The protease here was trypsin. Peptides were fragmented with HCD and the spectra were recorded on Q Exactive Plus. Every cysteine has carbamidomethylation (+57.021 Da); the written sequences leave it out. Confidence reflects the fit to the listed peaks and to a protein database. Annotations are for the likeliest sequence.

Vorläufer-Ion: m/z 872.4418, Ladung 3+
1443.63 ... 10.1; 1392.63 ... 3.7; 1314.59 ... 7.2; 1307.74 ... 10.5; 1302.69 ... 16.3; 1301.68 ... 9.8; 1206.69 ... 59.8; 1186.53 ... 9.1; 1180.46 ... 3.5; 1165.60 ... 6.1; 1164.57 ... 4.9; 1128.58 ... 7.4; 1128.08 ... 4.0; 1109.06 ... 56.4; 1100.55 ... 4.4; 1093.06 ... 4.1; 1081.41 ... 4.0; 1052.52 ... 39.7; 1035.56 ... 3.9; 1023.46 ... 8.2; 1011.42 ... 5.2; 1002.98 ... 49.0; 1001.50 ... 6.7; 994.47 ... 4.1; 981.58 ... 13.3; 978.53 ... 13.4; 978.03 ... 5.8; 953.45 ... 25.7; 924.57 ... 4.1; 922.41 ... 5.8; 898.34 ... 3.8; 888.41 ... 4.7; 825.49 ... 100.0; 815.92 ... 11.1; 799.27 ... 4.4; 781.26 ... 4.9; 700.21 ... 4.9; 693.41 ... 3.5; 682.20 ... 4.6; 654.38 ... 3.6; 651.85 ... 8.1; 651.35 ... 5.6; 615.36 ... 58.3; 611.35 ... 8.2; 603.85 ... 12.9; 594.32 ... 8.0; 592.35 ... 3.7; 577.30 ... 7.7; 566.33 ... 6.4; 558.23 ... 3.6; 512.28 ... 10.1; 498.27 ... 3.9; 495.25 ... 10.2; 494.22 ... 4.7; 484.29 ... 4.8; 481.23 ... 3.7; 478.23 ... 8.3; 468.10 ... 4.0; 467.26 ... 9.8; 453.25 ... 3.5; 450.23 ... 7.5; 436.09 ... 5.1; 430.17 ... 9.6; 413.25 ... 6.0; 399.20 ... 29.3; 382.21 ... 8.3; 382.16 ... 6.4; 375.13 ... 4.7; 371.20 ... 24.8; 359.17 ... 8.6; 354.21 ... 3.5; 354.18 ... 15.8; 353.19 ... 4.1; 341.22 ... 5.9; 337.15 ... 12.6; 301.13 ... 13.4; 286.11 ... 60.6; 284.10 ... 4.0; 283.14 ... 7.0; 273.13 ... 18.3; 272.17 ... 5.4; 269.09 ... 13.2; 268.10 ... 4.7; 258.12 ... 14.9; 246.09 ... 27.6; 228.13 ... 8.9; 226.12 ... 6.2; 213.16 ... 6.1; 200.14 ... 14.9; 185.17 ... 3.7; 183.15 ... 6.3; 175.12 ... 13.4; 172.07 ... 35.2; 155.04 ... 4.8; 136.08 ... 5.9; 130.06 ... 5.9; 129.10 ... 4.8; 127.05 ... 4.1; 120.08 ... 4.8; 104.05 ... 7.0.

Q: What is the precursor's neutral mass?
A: 2614.304 Da = 3 × (m/z − 1.00728).

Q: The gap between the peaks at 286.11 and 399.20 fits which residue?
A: They sit 113.09 apart, and that matches leucine or isoleucine (L/I) (residue mass 113.08).

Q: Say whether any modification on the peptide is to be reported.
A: No, none.

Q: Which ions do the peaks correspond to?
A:
m/z 136.08: imm(Y)
m/z 155.04: b2-NH3+
m/z 172.07: b2+
m/z 175.12: y1+
m/z 185.17: internal-LV-CO
m/z 200.14: internal-NI-CO
m/z 213.16: internal-LV
m/z 226.12: internal-PQ
m/z 228.13: internal-NI
m/z 258.12: a3+
m/z 268.10: b3-H2O+
m/z 269.09: b3-NH3+
m/z 283.14: internal-PQG
m/z 286.11: b3+
m/z 341.22: internal-NIL
m/z 359.17: internal-VVC
m/z 371.20: a4+
m/z 375.13: internal-VCD
m/z 399.20: b4+
m/z 413.25: y7++
m/z 436.09: internal-CDC
m/z 495.25: b5-NH3+
m/z 512.28: b5+
m/z 592.35: internal-PQGVPI
m/z 594.32: b6-NH3+
m/z 603.85: y11++
m/z 611.35: b6+
m/z 615.36: y5+
m/z 654.38: y12++
m/z 815.92: y14++
m/z 825.49: y7+
m/z 924.57: y8+
m/z 953.45: y16++
m/z 981.58: y9+
m/z 994.47: y17-NH3++
m/z 1002.98: y17++
m/z 1052.52: y18++
m/z 1100.55: y19-NH3++
m/z 1109.06: y19++
m/z 1165.60: y20++
m/z 1206.69: y11+
m/z 1307.74: y12+

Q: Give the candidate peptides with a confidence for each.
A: GNNILVVCDCYTPQGVPIPTNKR - secure

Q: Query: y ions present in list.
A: y1, y5, y7, y8, y9, y11, y12, y14, y16, y17, y18, y19 and y20.

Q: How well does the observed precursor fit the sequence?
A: Expected m/z 872.4405; deviation +1.5 ppm.

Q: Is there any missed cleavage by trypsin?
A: n = 1; after K22.